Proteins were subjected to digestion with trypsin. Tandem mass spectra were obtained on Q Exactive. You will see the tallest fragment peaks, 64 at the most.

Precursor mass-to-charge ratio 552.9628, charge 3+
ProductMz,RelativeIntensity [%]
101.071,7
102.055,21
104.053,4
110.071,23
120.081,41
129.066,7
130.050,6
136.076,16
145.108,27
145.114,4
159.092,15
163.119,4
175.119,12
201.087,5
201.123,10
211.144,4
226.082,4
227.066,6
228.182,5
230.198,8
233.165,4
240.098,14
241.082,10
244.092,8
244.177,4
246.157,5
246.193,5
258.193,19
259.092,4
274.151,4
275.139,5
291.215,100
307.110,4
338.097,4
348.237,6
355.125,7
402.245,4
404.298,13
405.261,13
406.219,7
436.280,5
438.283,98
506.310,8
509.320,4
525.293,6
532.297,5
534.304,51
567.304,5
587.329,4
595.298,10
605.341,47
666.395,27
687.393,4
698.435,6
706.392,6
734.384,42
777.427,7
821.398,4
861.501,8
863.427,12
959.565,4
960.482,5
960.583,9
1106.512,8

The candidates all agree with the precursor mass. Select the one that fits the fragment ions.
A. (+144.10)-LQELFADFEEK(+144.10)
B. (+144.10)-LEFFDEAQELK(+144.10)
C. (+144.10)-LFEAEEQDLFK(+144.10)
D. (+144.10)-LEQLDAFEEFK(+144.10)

C, that is, (+144.10)-LFEAEEQDLFK(+144.10).

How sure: confident
Explained peaks: 291.22 y(1); 438.28 y(2); 666.40 y(4); 258.19 b(1); 405.26 b(2); 534.30 b(3); 605.34 b(4); 734.38 b(5); 863.43 b(6); 1106.51 b(8); 777.43 y(5)-NH3; 587.33 b(4)-H2O; 230.20 a(1); 506.31 a(3); 706.39 a(5); 201.09 int EA; 241.08 int EE-H2O; 244.09 int QD; 259.09 int EE; 101.07 imm Q; 102.06 imm E; 120.08 imm F; 145.11 whole tag